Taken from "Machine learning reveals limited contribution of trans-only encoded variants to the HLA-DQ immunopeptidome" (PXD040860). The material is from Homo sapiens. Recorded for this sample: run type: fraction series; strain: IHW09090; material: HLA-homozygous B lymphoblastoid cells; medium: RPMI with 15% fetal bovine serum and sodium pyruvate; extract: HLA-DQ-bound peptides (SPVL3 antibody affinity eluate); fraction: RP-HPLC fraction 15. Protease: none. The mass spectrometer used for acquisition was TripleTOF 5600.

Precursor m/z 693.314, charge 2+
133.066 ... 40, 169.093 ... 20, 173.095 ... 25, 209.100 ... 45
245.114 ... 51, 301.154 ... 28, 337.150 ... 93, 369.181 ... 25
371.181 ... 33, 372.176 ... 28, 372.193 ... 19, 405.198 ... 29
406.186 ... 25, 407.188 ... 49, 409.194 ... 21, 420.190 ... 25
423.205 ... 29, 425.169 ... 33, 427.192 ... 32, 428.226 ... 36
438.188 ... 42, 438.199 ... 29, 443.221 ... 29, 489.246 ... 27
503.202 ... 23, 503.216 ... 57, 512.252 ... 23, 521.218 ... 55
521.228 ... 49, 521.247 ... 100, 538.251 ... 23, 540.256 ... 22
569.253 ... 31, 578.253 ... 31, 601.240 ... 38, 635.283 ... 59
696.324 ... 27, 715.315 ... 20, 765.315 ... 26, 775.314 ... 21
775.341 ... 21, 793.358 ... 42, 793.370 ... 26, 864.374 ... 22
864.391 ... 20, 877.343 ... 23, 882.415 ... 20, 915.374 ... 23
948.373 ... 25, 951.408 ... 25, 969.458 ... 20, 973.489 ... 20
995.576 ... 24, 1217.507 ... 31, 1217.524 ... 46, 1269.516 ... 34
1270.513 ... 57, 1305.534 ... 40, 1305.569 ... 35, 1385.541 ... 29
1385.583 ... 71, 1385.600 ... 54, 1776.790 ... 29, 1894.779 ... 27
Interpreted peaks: 133.066 y1 +N, 209.100 b2 +[Gln->pyro-Glu]-QP, 337.150 b3 +Q, 438.199 b4 +T, 882.415 b10, 969.458 b11 +S, 715.315 y8-H2O, 420.190 b4-H2O, 521.228 b5-H2O, 578.253 b6-H2O, 635.283 b7-H2O, 793.358 b9-H2O, 864.391 b10-H2O, 951.408 b11-H2O, 301.154 int SVN, 372.193 int ASVN, 428.226 int PQTT
Best hit: [Gln->pyro-Glu]-QPQTTGGSAASVNAN [0.90]
Modifications: cyclisation to pyroglutamate on the N-terminus; Theoretical neutral mass: 1384.6219 Da; Explained intensity: 28%; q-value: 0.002; Order not fixed by the main ion series: Q1-P2, T5-A10, V12-A14